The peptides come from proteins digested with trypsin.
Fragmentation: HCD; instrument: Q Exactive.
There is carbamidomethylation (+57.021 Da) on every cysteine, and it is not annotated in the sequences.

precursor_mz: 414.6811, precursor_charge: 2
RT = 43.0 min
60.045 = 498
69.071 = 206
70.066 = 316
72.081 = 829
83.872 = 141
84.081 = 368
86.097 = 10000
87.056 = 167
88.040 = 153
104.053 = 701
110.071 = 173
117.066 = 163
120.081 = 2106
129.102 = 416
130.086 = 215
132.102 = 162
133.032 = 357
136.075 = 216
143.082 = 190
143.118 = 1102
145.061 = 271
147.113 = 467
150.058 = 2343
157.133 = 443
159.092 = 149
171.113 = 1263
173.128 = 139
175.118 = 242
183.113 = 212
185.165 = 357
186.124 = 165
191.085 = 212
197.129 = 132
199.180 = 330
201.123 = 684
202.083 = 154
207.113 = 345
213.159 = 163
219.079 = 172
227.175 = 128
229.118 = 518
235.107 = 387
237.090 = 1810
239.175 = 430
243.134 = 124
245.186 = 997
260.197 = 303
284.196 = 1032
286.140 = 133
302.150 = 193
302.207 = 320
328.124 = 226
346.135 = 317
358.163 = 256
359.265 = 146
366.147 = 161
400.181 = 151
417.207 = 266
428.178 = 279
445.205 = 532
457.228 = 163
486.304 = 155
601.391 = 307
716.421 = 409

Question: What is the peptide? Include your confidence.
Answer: SGSNVFSM 0.98

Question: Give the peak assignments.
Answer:
60.045  a1
72.081  V immonium
87.056  N immonium
104.053  M immonium
117.066  a2
120.081  F immonium
145.061  b2
150.058  y1
219.079  y2-H2O
237.090  y2
328.124  b4-H2O
346.135  b4
366.147  y3-H2O
417.207  a5
428.178  b5-NH3
445.205  b5

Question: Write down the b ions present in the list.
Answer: b2, b4 and b5.

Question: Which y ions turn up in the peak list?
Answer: y1 and y2.

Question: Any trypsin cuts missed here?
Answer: No missed cleavages.